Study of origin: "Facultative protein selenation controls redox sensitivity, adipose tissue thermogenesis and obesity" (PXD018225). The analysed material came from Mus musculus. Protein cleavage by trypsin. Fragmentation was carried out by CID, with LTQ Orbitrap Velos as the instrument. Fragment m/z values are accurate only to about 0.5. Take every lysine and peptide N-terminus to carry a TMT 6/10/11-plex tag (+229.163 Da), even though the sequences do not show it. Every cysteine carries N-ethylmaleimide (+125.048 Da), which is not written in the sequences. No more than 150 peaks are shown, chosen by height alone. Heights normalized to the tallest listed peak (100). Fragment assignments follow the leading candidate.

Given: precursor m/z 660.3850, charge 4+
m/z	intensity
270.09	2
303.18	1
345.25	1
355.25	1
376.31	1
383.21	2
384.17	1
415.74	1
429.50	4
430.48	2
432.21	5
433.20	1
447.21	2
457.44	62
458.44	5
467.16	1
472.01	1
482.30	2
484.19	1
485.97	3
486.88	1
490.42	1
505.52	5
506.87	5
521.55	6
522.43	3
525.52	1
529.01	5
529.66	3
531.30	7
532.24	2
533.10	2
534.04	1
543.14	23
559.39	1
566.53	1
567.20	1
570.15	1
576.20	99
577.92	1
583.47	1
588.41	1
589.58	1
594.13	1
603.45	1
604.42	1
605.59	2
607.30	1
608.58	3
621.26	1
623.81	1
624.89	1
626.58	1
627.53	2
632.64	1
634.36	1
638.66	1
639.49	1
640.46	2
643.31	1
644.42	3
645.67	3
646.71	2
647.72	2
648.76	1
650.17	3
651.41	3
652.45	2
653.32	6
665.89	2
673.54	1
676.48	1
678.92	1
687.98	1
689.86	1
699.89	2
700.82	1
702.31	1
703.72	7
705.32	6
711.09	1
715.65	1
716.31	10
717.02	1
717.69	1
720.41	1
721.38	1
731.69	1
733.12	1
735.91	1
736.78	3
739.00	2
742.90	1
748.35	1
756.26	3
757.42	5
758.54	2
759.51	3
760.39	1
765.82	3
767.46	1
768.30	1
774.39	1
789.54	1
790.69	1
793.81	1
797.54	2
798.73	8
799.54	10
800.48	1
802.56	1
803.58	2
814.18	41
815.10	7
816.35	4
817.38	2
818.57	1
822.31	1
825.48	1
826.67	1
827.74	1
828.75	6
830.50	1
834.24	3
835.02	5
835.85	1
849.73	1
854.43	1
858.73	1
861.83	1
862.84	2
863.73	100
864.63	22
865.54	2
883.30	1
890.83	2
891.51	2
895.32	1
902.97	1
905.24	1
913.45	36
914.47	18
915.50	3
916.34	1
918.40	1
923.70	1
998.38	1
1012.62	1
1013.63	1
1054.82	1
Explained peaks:
432.21	y4+
433.20	y4+ isotope
457.44	y9++
506.87	y10++
531.30	y5+
532.24	y5+ isotope
543.14	b10+++
576.20	b11+++
644.42	y6+
759.51	y7+
760.39	y7+ isotope
798.73	y16-NH3++
799.54	y8-NH3+
800.48	y8-NH3+ isotope
814.18	b10++
816.35	y8+
817.38	y8+ isotope
863.73	b11++
913.45	y9+
914.47	y9+ isotope
Sequence: KWRPVASDDIVPGDIVSIGR
Est. probability: 99%
Alternative assignments: none found
Modified residues: only the fixed ones | Elemental formula: C113[13C]8H198N30[15N]2O33 | Matched intensity: 63% | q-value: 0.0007 | Protein match: Endoplasmic reticulum transmembrane helix translocase (Atp13a1, Q9EPE9) | Measured neutral mass: 2637.511 Da